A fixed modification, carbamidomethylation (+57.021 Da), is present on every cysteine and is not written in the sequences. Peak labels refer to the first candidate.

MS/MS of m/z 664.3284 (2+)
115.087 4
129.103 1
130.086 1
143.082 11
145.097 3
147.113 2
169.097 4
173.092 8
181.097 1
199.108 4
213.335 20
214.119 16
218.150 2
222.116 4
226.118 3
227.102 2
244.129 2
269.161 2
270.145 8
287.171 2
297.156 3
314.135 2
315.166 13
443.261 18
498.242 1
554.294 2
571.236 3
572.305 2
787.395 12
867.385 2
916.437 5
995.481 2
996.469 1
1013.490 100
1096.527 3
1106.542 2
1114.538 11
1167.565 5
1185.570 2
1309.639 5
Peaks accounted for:
- 147.113: y(1)
- 218.150: y(2)
- 443.261: y(4)
- 572.305: y(5)
- 787.395: y(7)
- 916.437: y(8)
- 1013.490: y(9)
- 1114.538: y(10)
- 1185.570: y(11)
- 143.082: b(2)
- 214.119: b(3)
- 315.166: b(4)
- 129.103: y(1)-H2O
- 130.086: y(1)-NH3
- 554.294: y(5)-H2O
- 995.481: y(9)-H2O
- 996.469: y(9)-NH3
- 498.242: y(9)-H2O 2+
- 1096.527: y(10)-H2O
- 1167.565: y(11)-H2O
- 297.156: b(4)-H2O
- 867.385: b(9)-H2O
- 115.087: a(2)
- 287.171: a(4)
- 145.097: internal AT-CO
- 173.092: internal AT
- 181.097: internal TP-H2O
- 199.108: internal TP
- 226.118: internal PQ
- 227.102: internal PE
- 244.129: internal AAT
- 270.145: internal ATP
- 314.135: internal PES
- 571.236: internal PESQE
Likeliest peptide: AAATPESQEPQAK [99%]
Modifications: none | Molecular formula: C55H90N16O22 | Theoretical neutral mass: 1326.6416 Da | Precursor mass error: +0.5 ppm | Explained intensity: 87% | Bond coverage: 9 of 12 | Source protein: MARCKS-related protein (MARCKSL1, P49006) | Location: 145-157 | Observed mass: 1326.642 Da | Stretches of unproven order: S7-Q8, P10-Q11

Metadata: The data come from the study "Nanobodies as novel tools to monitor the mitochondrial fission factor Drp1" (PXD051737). Origin (species): Homo sapiens. Recorded for this sample: strain: HEK293; material: cell lysate pull-down (bound fraction); extract: nanotrap immunoprecipitation. Proteins were cut into peptides with trypsin. The instrument used was Q Exactive HF. Note that fragments of known charge are reported as if singly charged.